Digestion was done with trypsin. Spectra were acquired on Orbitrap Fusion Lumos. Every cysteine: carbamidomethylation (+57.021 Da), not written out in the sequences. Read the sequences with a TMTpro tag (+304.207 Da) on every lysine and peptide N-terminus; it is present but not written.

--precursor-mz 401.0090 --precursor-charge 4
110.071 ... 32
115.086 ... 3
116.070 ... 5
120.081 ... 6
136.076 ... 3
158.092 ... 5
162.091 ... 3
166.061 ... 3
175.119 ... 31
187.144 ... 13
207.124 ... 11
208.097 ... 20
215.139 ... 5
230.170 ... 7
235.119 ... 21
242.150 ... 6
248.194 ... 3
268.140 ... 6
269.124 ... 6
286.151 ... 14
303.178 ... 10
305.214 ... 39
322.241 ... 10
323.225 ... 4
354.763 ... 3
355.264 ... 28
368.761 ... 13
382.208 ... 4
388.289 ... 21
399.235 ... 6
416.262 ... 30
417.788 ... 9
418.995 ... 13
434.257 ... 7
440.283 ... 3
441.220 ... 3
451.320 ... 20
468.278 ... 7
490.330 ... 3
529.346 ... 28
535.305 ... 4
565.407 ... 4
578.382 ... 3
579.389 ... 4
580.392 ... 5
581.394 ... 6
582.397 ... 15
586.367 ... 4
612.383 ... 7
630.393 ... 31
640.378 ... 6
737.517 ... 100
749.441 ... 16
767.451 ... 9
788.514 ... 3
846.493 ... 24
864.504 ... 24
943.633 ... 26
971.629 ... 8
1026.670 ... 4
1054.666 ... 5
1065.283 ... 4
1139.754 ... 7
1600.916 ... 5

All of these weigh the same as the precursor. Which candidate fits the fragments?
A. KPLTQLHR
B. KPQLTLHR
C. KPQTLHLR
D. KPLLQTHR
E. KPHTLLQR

E, that is, KPHTLLQR. Matching b and y ions: 5 for A, 5 for B, 5 for C, 5 for D and 10 for E.

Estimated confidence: 0.99
Peaks accounted for: imm(H) 110.071, y_1-NH3 158.092, y_1 175.119, int. TL-CO 187.144, int. PH-CO 207.124, int. TL 215.139, int. PH 235.119, int. LQ 242.150, y_2-NH3 286.151, y_2 303.178, whole tag 305.214, y_3-NH3 399.235, y_3 416.262, b_2++ 417.788, y_4 529.346, y_5-H2O 612.383, y_5 630.393, b_1 737.517, y_6-H2O 749.441, y_6 767.451, y_7-H2O 846.493, y_7 864.504, a_3 943.633, b_3 971.629, b_4-H2O 1054.666